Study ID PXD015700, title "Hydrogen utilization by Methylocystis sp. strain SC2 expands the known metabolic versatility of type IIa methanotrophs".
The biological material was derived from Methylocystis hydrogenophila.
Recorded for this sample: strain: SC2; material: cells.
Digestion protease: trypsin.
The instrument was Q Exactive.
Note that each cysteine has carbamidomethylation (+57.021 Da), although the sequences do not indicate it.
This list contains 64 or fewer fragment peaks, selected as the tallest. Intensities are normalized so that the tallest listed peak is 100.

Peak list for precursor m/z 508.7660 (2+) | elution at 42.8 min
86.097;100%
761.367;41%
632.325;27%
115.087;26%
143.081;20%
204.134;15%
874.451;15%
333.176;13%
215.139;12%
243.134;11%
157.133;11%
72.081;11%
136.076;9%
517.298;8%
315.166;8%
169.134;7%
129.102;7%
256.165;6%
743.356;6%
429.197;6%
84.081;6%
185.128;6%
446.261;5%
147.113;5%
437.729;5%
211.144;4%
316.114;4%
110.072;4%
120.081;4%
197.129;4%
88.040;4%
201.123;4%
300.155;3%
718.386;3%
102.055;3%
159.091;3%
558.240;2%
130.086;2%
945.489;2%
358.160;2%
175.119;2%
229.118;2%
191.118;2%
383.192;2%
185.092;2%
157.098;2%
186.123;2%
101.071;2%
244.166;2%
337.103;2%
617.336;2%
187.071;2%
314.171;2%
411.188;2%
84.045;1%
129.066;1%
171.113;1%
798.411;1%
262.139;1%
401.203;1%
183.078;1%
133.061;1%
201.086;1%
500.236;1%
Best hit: AAIEDAIEGK (very high)
Calculated monoisotopic mass: 1015.5186 Da
Precursor neutral mass: 1015.517 Da
Stretches of unproven order: none
Peak identities:
| m/z | ion |
|---|---|
| 84.045 | Imm-E-H2O |
| 84.081 | Imm-K-NH3 |
| 86.097 | Imm-L/I |
| 88.040 | Imm-D |
| 102.055 | Imm-E |
| 115.087 | a2 |
| 129.102 | y1-H2O |
| 130.086 | y1-NH3 |
| 143.081 | b2 |
| 147.113 | y1 |
| 157.133 | int(AI-CO) |
| 185.128 | int(AI) |
| 186.123 | y2-H2O |
| 187.071 | int(DA) |
| 204.134 | y2 |
| 215.139 | int(IE-CO) |
| 243.134 | int(IE) |
| 256.165 | b3 |
| 300.155 | int(DAI) |
| 314.171 | int(AIE) |
| 315.166 | y3-H2O |
| 316.114 | int(EDA) |
| 333.176 | y3 |
| 358.160 | int(IED) |
| 429.197 | int(AIED) |
| 437.729 | y8 2+ |
| 446.261 | y4 |
| 500.236 | b5 |
| 517.298 | y5 |
| 632.325 | y6 |
| 743.356 | y7-H2O |
| 761.367 | y7 |
| 874.451 | y8 |
| 945.489 | y9 |